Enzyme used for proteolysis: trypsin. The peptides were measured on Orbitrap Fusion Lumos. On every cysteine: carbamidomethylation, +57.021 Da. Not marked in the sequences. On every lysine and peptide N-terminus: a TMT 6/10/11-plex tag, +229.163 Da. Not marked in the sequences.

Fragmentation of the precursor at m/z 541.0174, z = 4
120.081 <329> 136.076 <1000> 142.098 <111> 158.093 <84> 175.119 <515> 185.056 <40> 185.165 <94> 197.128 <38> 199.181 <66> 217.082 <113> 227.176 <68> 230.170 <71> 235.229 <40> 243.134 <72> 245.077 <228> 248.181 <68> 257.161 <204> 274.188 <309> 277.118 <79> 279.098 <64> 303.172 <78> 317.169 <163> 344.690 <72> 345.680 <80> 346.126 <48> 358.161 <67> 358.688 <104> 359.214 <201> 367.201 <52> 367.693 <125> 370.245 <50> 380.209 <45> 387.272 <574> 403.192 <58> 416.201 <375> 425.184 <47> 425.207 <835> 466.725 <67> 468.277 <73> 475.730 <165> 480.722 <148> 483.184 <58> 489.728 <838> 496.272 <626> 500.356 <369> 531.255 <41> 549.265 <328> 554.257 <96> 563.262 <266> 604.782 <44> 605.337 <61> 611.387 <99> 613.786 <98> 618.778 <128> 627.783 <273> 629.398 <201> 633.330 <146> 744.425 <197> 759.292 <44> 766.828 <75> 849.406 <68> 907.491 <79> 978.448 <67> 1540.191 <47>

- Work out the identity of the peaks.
  120.081 (F immonium), 136.076 (Y immonium), 158.093 (y1-NH3+), 175.119 (y1+), 199.181 (internal LI-CO), 217.082 (internal TD), 227.176 (internal LI), 230.170 (intact tag), 243.134 (internal EL), 245.077 (internal DE), 257.161 (y2-NH3+), 274.188 (y2+), 277.118 (internal EF), 279.098 (internal YD), 317.169 (b3++), 346.126 (internal TDE), 358.161 (internal DEL), 358.688 (b4-H2O++), 359.214 (b1+), 367.693 (b4++), 370.245 (y3-NH3+), 387.272 (y3+), 416.201 (b5-H2O++), 425.207 (b5++), 468.277 (a2+), 480.722 (b6-H2O++), 483.184 (internal HTDE), 489.728 (b6++), 496.272 (b2+), 500.356 (y4+), 554.257 (b7-H2O++), 563.262 (b7++), 605.337 (a3+), 611.387 (y5-H2O+), 618.778 (b8-H2O++), 627.783 (b8++), 629.398 (y5+), 633.330 (b3+), 744.425 (y6+), 766.828 (b10++), 849.406 (b5+), 907.491 (y7+), 978.448 (b6+)

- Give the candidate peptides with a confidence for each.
  EHHTDEFEYDELIVR (confident)

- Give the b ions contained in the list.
  b1, b2, b3, b4, b5, b6, b7, b8 and b10.